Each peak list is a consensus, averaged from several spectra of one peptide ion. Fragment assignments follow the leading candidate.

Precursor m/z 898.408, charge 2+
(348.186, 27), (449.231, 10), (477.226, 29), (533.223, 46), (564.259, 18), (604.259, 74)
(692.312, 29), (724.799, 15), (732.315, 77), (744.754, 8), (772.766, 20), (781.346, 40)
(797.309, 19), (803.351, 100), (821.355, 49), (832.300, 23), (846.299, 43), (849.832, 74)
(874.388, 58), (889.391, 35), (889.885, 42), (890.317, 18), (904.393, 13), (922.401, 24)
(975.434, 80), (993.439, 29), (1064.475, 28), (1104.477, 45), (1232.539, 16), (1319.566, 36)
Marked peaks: 348.19 = b3+; 449.23 = a4+; 477.23 = b4+; 533.22 = y4+; 564.26 = b5+; 604.26 = y5+; 692.31 = b6+; 724.80 = y13++; 732.32 = y6+; 781.35 = y14++; 803.35 = y7+; 821.36 = b7+; 874.39 = y8+; 889.39 = precursor-H2O++; 889.89 = precursor-NH3++; 904.39 = b8-H2O+; 922.40 = b8+; 975.43 = y9+; 993.44 = b9+; 1064.48 = b10+; 1104.48 = y10+; 1232.54 = y11+; 1319.57 = y12+
Potential peptides: {"AYLESQETAAQADDQR": 0.99}
Elemental formula: C73H114N22O31 | Theoretical neutral mass: 1794.8020 Da

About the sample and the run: This sample is of Zea mays origin. Fragmentation = CID.